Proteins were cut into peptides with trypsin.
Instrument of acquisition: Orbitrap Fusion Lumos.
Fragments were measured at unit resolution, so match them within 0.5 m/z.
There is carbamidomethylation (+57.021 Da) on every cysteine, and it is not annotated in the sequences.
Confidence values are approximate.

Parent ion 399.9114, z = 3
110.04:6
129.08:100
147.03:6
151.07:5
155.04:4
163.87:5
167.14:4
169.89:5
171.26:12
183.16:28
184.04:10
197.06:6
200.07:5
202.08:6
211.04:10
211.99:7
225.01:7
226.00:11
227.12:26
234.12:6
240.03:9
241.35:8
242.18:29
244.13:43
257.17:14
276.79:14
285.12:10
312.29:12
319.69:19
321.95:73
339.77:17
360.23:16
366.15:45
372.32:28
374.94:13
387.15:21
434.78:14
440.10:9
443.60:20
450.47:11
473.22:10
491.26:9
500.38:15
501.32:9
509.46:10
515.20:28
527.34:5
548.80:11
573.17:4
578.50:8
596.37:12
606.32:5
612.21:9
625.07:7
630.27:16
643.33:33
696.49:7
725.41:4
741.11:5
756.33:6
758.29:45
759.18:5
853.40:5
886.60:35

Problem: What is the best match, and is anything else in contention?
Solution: TPIKKEEKPK, very high

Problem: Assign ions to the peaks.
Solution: 129.08 (y1-H2O) | 758.29 (y6) | 366.15 (y9+++) | 244.13 (y2) | 886.60 (y7) | 372.32 (y3) | 227.12 (y2-NH3) | 443.60 (y7++) | 630.27 (y5) | 500.38 (y8++) | 312.29 (b3) | 171.26 (a2) | 548.80 (y9++) | 211.04 (y5+++) | 285.12 (b5++) | 440.10 (b4) | 147.03 (y1) | 759.18 (y6 M+1)